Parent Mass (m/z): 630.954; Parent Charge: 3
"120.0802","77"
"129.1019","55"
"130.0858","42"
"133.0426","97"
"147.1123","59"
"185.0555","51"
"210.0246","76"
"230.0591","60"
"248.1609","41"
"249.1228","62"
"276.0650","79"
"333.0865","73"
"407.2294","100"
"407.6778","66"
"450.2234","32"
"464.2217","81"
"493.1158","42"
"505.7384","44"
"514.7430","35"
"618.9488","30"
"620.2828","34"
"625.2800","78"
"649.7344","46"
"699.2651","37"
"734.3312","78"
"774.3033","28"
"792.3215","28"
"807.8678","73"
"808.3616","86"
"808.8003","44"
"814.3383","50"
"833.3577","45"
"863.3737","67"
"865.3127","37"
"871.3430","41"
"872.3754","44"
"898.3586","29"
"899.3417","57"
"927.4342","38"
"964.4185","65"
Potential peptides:
* FEHRDELTENQDETK, very strong
Calculated monoisotopic mass: 1889.8391 Da
Matched intensity: 47%
Bonds covered: 8 of 14
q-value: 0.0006
Peaks accounted for:
120.0802: imm F
129.1019: y1-H2O
130.0858: y1-NH3
147.1123: y1
248.1609: y2
249.1228: a2
407.6778: b6++
464.2217: b7++
505.7384: b8-H2O++
514.7430: b8++
620.2828: y5
625.2800: prec-NH3+++
734.3312: y6
807.8678: y13++
814.3383: b6
863.3737: y7
927.4342: b7
964.4185: y8

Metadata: The sample was taken from Lepeophtheirus salmonis. Recorded for this sample: material: cement (egg string material); time: adult female; extract: SDS-PAGE gel band at 100 kDa. Proteins were digested with trypsin. Instrument: Orbitrap Eclipse (fragmentation by HCD).